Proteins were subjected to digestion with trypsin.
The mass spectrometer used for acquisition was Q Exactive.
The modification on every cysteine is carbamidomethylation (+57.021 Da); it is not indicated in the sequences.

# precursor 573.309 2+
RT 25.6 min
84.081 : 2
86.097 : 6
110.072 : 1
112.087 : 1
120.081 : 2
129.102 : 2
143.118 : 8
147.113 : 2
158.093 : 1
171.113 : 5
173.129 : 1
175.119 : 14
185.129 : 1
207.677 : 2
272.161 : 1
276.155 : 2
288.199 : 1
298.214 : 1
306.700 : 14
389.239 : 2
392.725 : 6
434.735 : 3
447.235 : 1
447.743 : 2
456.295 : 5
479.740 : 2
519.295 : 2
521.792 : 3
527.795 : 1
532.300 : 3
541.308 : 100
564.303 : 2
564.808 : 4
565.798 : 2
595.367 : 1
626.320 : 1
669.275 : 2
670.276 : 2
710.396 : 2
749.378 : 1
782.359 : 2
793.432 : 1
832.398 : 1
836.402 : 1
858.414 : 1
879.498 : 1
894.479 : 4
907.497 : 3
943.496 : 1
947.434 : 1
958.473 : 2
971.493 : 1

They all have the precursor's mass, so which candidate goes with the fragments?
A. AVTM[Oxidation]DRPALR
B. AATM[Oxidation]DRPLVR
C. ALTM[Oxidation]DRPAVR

Option A. The b and y ion matches total 8 for A, 2 for B and 3 for C.

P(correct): 99%
Explained peaks: imm L/I = 86.097; imm R-NH3 = 112.087; a2 = 143.118; y1-NH3 = 158.093; b2 = 171.113; y1 = 175.119; b3 = 272.161; y2 = 288.199; y5++ = 306.700; y4 = 456.295; y8-NH3++ = 479.740; precursor-CH4SO++ = 541.308; precursor-H2O++ = 564.303; y5-NH3 = 595.367; b6-CH4SO = 626.320; y6-NH3 = 710.396; b8 = 858.414; b9-CH4SO = 907.497; a9 = 943.496; y8-NH3 = 958.473; b9 = 971.493